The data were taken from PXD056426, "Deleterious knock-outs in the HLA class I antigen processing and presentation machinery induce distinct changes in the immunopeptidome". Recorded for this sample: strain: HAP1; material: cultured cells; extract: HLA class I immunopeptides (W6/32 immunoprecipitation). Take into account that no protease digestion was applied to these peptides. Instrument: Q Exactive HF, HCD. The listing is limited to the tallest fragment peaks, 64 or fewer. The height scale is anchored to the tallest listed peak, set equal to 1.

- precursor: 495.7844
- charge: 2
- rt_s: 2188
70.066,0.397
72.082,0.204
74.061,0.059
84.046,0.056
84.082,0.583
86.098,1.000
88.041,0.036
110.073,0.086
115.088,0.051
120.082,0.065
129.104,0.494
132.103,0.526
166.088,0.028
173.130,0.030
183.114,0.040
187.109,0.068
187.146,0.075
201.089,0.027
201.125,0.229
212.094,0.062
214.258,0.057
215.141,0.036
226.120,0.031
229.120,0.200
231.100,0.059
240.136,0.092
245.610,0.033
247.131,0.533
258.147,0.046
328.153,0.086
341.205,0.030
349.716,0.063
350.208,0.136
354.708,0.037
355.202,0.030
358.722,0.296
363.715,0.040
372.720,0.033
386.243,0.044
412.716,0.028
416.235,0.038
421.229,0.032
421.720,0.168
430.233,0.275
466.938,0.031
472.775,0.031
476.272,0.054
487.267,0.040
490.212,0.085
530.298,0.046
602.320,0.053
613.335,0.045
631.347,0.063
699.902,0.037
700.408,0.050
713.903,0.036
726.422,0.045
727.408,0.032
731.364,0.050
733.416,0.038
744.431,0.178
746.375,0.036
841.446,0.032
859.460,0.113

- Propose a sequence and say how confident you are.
  KEKGSTLDL
Estimated probability: 0.99

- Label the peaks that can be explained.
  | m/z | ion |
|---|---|
| 132.103 | y1 |
| 247.131 | y2 |
| 733.416 | y7 |
| 258.147 | b2 |
| 386.243 | b3 |
| 530.298 | b5 |
| 631.347 | b6 |
| 744.431 | b7 |
| 372.720 | b7^2 |
| 859.460 | b8 |
| 430.233 | b8^2 |
| 229.120 | y2-H2O |
| 240.136 | b2-H2O |
| 613.335 | b6-H2O |
| 726.422 | b7-H2O |
| 727.408 | b7-NH3 |
| 363.715 | b7-H2O^2 |
| 841.446 | b8-H2O |
| 421.229 | b8-H2O^2 |
| 421.720 | b8-NH3^2 |
| 487.267 | parent-NH3^2 |
| 187.146 | int. TL-CO |
| 215.141 | int. TL |
| 74.061 | imm. T |
| 84.046 | imm. E-H2O |
| 84.082 | imm. K-NH3 |
| 86.098 | imm. L/I |
| 88.041 | imm. D |